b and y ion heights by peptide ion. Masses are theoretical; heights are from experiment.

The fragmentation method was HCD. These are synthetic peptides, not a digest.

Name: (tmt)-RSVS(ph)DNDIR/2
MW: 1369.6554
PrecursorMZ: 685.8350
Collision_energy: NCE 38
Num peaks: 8
175.119 200 y1
288.203 999 y2
386.271 60 b1
517.273 120 y4
542.237 10 b7^2
572.372 20 b3
632.300 20 y5
1083.467 10 b7

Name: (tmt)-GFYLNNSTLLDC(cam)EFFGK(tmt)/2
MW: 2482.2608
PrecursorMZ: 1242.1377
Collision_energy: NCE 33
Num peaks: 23
287.192 270 b1
376.276 480 y1
433.297 999 y2
434.260 599 b2
580.366 599 y3
597.323 859 b3
710.407 699 b4
727.434 569 y4
824.450 460 b5
856.477 190 y5
938.493 400 b6
1016.507 819 y6
1025.525 220 b7
1126.573 240 b8
1131.534 400 y7
1239.657 280 b9
1244.618 310 y8
1352.741 170 b10
1357.702 130 y9
1458.750 110 y10
1467.768 220 b11
1545.782 60 y11
1773.868 60 y13

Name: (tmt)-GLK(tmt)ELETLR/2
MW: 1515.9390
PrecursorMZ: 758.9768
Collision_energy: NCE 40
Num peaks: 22
175.119 999 y1
287.192 190 b1
288.203 140 y2
389.251 430 y3
400.276 140 b2
443.792 220 b4^2
500.334 110 b5^2
518.293 80 y4
559.343 30 y7^2
564.855 410 b6^2
615.379 260 b7^2
615.885 190 y8^2
631.377 340 y5
671.921 140 b8^2
757.534 150 b3
760.420 90 y6
886.576 250 b4
999.660 110 b5
1117.678 70 y7
1128.703 260 b6
1229.751 100 b7
1230.762 90 y8

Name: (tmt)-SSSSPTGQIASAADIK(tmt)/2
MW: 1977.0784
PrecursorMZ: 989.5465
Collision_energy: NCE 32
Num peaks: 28
317.202 130 b1
376.276 440 y1
404.234 120 b2
489.360 999 y2
491.266 200 b3
578.298 480 b4
604.387 170 y3
675.424 160 y4
700.901 50 y12^2
744.417 10 y13^2
746.461 130 y5
776.399 110 b6
833.493 220 y6
904.530 320 y7
961.479 290 b8
1017.614 140 y8
1074.563 200 b9
1145.600 160 b10
1202.694 80 y10
1232.632 70 b11
1303.669 70 b12
1374.706 50 b13
1400.795 200 y12
1487.827 50 y13
1489.733 310 b14
1574.859 40 y14
1602.817 70 b15
1661.891 30 y15

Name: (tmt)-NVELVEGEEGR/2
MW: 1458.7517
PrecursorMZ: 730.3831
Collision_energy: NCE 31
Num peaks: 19
175.119 250 y1
232.140 999 y2
344.213 669 b1
361.183 639 y3
443.282 470 b2
547.247 919 y5
572.324 699 b3
676.290 260 y6
685.408 719 b4
775.358 290 y7
784.477 809 b5
888.442 509 y8
913.519 819 b6
970.541 160 b7
1017.485 529 y9
1099.583 549 b8
1116.553 450 y10
1228.626 549 b9
1285.647 170 b10

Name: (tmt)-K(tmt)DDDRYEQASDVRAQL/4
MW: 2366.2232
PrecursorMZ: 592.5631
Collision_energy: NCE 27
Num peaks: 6
351.731 125 b2^2
409.245 125 b3^2
460.910 62 b7^3
586.367 375 y5
594.628 999 b11^3
775.882 62 y13^2